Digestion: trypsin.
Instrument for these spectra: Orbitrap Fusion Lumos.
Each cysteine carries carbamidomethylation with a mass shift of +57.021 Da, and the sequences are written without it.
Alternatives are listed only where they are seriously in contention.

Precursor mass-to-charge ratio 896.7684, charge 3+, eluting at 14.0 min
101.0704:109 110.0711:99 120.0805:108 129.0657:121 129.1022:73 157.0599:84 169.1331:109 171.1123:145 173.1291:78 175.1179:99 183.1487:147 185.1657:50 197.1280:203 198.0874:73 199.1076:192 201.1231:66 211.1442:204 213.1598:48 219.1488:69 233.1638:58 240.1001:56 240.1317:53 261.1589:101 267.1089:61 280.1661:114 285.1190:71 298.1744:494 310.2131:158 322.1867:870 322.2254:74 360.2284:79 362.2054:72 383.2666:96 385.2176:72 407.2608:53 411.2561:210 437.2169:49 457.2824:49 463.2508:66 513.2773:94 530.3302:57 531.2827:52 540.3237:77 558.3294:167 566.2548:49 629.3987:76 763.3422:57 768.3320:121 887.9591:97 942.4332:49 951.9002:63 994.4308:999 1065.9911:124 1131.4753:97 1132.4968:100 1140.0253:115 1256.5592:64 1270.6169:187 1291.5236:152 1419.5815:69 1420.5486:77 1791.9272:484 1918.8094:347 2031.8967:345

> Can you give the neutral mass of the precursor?
Taking the proton mass 1.00728 off the m/z and then multiplying by 3 gives 2687.283 Da.

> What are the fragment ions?
175.12 -> y1; 322.19 -> y2; 437.22 -> y3; 566.25 -> y4; 768.33 -> y6; 994.43 -> y8; 1131.48 -> y9; 1291.52 -> y10; 1419.58 -> y11; 1918.81 -> y16; 2031.90 -> y17; 1065.99 -> y18++; 199.11 -> b2; 298.17 -> b3; 411.26 -> b4; 558.33 -> b5; 1791.93 -> b16; 280.17 -> b3-H2O; 540.32 -> b5-H2O; 887.96 -> b16-NH3++; 171.11 -> a2; 383.27 -> a4; 530.33 -> a5; 169.13 -> int(PV-CO); 173.13 -> int(SL-CO); 185.17 -> int(VL-CO); 197.13 -> int(PV); 201.12 -> int(SL); 213.16 -> int(VL); 233.16 -> int(LF-CO); 261.16 -> int(LF); 310.21 -> int(PVL); 360.23 -> int(VLF); 457.28 -> int(PVLF); 101.07 -> Q immonium; 110.07 -> H immonium; 120.08 -> F immonium

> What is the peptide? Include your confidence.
{"TPVLFVIGQNSLQCHPEAMEDFR": "99%"}

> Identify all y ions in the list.
y1, y2, y3, y4, y6, y8, y9, y10, y11, y16, y17 and y18.

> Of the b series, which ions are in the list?
b2, b3, b4, b5 and b16.

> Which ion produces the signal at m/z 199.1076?
The peak at m/z 199.1076 is assigned to b2, which represents the first 2 residues (TP), charge 1+.

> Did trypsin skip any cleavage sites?
It has none.